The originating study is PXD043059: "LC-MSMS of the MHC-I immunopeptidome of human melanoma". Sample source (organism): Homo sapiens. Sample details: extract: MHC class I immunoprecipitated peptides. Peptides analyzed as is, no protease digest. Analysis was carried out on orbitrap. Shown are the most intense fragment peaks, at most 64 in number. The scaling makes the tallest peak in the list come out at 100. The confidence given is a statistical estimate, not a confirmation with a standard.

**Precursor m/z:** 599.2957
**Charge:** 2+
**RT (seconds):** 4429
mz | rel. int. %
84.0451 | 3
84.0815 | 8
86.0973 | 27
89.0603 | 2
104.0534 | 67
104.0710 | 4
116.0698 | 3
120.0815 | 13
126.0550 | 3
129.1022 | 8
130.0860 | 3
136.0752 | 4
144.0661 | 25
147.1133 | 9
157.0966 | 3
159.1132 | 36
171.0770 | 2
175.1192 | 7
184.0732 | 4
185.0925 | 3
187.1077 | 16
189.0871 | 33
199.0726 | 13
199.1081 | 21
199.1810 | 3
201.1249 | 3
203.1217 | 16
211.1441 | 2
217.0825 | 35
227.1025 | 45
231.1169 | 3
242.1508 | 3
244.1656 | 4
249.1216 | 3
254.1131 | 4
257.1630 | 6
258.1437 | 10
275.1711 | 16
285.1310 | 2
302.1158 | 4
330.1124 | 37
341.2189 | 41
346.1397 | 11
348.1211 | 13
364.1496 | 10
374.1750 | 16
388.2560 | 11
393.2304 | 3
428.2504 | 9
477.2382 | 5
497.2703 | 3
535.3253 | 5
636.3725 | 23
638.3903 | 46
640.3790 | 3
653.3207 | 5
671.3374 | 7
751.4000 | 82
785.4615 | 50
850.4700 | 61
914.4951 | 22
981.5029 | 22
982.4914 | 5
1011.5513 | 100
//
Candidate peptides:
#1 DTMVDTFLQK, probability 0.99
Modifications: none | Formula: C52H84N12O18S | Error: +1.8 ppm | Explained intensity: 52% | Protein match: Polyamine-modulated factor 1 (PMF1, Q6P1K2) | Residues: 39-48 | Measured neutral mass: 1196.577 Da | Stretches of unproven order: D1-T2
Matched peaks:
Imm-Q-NH3	84.0451
Imm-K-NH3	84.0815
Imm-L/I	86.0973
Imm-M	104.0534
Imm-F	120.0815
y1-H2O	129.1022
y1-NH3	130.0860
y1	147.1133
a2	189.0871
b2-H2O	199.0726
int. MV-CO	203.1217
b2	217.0825
int. MV	231.1169
int. LQ	242.1508
int. TF	249.1216
y2-H2O	257.1630
y2-NH3	258.1437
y2	275.1711
b3-H2O	330.1124
int. DTF-H2O	346.1397
b3	348.1211
int. DTF	364.1496
y3	388.2560
int. DTFL	477.2382
y4	535.3253
y5	636.3725
y6	751.4000
y7	850.4700
y8	981.5029